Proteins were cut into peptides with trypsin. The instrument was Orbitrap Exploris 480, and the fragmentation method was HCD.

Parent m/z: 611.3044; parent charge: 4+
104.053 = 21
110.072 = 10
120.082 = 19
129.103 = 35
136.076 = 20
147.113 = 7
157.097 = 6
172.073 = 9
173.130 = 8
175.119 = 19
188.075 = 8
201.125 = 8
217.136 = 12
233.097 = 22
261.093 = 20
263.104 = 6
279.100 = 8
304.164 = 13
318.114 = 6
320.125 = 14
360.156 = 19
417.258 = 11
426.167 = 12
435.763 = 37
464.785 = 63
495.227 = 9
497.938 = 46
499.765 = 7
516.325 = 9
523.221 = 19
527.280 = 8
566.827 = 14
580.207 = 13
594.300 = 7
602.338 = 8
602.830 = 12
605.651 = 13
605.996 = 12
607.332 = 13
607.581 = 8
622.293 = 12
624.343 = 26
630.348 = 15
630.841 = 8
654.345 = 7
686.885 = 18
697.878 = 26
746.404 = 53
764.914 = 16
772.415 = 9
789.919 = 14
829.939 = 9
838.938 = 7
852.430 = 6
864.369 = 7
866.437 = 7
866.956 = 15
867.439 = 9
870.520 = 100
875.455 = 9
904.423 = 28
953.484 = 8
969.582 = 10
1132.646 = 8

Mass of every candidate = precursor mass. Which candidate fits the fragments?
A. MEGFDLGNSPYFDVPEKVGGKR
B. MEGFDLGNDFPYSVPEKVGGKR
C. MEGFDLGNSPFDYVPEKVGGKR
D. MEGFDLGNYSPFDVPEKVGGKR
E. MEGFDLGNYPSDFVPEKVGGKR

Option C. b and y ions matched: 15 for A, 12 for B, 18 for C, 12 for D and 12 for E.

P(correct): 0.99
Identified fragments: y8 (870.520), y13++ (746.404), y13+++ (497.938), y8++ (435.763), VG-CO internal (129.103), y11++ (624.343), y12++ (697.878), a2 (233.097), immonium M (104.053), immonium Y (136.076), b2 (261.093), y1 (175.119), PFDY internal (523.221), immonium F (120.082), PFD internal (360.156), y14++ (789.919), GFD internal (320.125), y10++ (566.827), b5 (580.207), FDY internal (426.167), PFDYV internal (622.293), y4 (417.258), y9 (969.582), GN internal (172.073), y16++ (875.455), y5 (516.325), y10 (1132.646), DY internal (279.100), y16-H2O++ (866.437), b8 (864.369), FD internal (263.104), b3 (318.114), VG internal (157.097)